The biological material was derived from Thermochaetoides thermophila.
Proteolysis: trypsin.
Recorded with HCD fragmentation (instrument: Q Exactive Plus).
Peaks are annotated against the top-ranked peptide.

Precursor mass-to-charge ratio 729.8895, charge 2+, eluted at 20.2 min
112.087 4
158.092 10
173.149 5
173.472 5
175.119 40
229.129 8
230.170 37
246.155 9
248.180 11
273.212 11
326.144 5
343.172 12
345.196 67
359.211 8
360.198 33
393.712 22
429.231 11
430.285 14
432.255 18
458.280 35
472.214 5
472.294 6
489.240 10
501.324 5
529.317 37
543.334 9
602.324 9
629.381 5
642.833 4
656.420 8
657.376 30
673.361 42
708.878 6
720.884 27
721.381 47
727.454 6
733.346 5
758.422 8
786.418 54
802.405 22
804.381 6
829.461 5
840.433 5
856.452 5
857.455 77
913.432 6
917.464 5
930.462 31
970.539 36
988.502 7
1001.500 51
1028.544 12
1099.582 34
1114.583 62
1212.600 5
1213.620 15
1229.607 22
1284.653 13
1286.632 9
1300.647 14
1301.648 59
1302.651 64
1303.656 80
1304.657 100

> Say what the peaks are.
112.087 = Imm-R-NH3 | 158.092 = y1-NH3 | 175.119 = y1 | 229.129 = y2-NH3 | 230.170 = intact tag | 246.155 = y2 | 343.172 = y3-NH3 | 345.196 = b1 | 360.198 = y3 | 430.285 = a2 | 458.280 = b2 | 472.214 = y4-NH3 | 489.240 = y4 | 501.324 = a3 | 529.317 = b3 | 602.324 = y5 | 629.381 = a4 | 657.376 = b4 | 673.361 = y6 | 720.884 = precursor-H2O 2+ | 721.381 = precursor-NH3 2+ | 758.422 = a5 | 786.418 = b5 | 802.405 = y7 | 829.461 = a6 | 840.433 = b6-NH3 | 857.455 = b6 | 913.432 = y8-NH3 | 930.462 = y8 | 970.539 = b7 | 1001.500 = y9 | 1099.582 = b8 | 1114.583 = y10 | 1213.620 = b9 | 1284.653 = b10

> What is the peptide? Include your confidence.
1. [TMT6plex]-DLAQEAIENAR 0.99